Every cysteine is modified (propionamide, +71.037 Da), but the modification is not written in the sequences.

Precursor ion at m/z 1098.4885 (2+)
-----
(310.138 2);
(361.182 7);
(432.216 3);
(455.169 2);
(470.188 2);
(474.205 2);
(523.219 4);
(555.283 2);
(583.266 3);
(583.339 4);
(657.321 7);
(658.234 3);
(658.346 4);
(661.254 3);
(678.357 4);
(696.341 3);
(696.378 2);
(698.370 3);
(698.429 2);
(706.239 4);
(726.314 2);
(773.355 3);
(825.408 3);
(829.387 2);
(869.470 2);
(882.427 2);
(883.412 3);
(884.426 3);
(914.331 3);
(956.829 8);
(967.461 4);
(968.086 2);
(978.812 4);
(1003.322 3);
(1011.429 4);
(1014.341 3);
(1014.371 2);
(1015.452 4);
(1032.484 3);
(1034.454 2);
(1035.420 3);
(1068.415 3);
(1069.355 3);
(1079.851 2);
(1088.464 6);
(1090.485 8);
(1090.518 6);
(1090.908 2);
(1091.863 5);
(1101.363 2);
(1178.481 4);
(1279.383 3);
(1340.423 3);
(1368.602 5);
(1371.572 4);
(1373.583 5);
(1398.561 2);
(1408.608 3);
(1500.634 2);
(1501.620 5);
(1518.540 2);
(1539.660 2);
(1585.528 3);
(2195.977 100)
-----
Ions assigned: 361.182 = y3+, 432.216 = y4+, 657.321 = y6+, 829.387 = y8+, 1015.452 = y10+, 1371.572 = y14+, 1500.634 = y15+, 470.188 = b4+, 583.266 = b5+, 825.408 = b7+, 882.427 = b8+, 1539.660 = b15+, 1032.484 = y20-NH3++, 678.357 = b6-H2O+, 2195.977 = prec+
Assignment: DPQELLEGGNQGEGDPQAEGR
Probability correct: 99%
Runners-up: nothing close
PTMs: none
Chemical formula: C88H138N28O38
Theoretical neutral mass: 2194.9727 Da
Matched intensity: 47%
Backbone bonds with an ion: 10 of 20
Precursor neutral mass: 2194.962 Da

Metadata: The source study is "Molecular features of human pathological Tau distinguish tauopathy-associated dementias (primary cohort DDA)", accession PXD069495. The sample was taken from Homo sapiens. Sample conditions: material: cerebral cortex; clinical group: Alzheimer disease; extract: sarkosyl-insoluble fraction. Proteolytic enzyme: trypsin. Data were collected on timsTOF Pro.